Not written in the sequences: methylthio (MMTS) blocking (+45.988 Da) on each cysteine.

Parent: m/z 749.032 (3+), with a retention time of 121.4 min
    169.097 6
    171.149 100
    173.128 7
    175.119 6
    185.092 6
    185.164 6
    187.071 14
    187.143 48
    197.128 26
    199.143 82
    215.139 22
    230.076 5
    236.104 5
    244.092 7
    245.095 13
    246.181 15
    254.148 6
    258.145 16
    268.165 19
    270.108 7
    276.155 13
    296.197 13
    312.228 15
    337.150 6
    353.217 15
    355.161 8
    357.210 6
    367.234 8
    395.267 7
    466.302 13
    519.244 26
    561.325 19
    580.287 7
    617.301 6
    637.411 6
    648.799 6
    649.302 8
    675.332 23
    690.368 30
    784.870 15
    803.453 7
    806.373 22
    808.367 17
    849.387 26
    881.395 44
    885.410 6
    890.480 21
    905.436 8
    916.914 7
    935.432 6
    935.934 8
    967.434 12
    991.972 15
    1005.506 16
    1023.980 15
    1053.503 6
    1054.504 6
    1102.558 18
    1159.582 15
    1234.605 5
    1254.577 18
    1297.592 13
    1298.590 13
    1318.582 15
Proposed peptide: FDKQFSFGEGPDSIESVEVK
Estimated confidence: 80%
Competing matches: FDKKFSFGEGPDSIESVEVK [10%]
Another sequence also explains some of the peaks.
Observed mass: 2244.074 Da
Matched peaks for the first candidate: 245.10 [b2-H2O] | 246.18 [y2] | 357.21 [y3-H2O] | 561.33 [y5] | 580.29 [y11 2+] | 649.30 [b5-NH3] | 690.37 [y6] | 803.45 [y7] | 890.48 [y8] | 935.93 [b17 2+] | 991.97 [y18 2+] | 1005.51 [y9] | 1102.56 [y10] | 1159.58 [y11]

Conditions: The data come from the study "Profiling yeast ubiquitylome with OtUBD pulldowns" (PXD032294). Derived from Saccharomyces cerevisiae. Conditions of this sample: material: whole cell lysate, affinity pulldown eluate; medium: YPD; time: mid-exponential phase. Proteins were subjected to digestion with trypsin. The instrument was Q Exactive.